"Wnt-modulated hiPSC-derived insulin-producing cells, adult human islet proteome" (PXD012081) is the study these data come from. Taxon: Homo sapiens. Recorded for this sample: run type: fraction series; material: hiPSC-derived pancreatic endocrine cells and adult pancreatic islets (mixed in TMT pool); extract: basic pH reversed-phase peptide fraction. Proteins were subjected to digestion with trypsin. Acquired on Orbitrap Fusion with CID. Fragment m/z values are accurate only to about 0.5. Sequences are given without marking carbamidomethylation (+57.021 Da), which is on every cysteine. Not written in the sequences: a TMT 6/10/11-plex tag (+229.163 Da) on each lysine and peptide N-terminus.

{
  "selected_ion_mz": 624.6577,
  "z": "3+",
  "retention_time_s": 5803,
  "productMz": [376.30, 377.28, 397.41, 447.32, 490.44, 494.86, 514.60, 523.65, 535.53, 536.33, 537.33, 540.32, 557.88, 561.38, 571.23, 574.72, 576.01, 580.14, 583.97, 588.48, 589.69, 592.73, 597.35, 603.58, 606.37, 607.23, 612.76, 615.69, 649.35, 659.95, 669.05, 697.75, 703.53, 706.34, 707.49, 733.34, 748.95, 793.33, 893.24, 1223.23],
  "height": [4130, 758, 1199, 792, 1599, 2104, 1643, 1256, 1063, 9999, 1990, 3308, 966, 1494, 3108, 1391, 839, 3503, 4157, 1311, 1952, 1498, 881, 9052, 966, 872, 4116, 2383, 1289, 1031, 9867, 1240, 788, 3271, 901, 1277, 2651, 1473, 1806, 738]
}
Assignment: M[+15.9949]LATACWSGLCK
Match confidence: almost certain
Chemical formula: C75[13C]8H136N18[15N]2O22S3 | Error: +0.2 ppm | Intensity explained: 68% | Backbone bonds with an ion: 8 of 11 | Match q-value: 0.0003 | From protein: U4/U6 small nuclear ribonucleoprotein Prp4 (PRPF4, O43172) | Observed mass: 1870.951 Da | Order not fixed by the main ion series: M1-A3, T4-A5
Marked peaks: 376.30 [y1] | 397.41 [y5²⁺] | 447.32 [b6²⁺] | 490.44 [y6²⁺ or b2] | 536.33 [y2] | 537.33 [y2 13C] | 540.32 [b7²⁺] | 561.38 [b3] | 574.72 [b8-H2O²⁺] | 583.97 [b8²⁺] | 603.58 [b9-H2O²⁺] | 612.76 [b9²⁺] | 649.35 [y3] | 659.95 [b10-H2O²⁺] | 669.05 [b10²⁺] | 706.34 [y4] | 707.49 [y4 13C] | 733.34 [b5] | 793.33 [y5] | 893.24 [b6]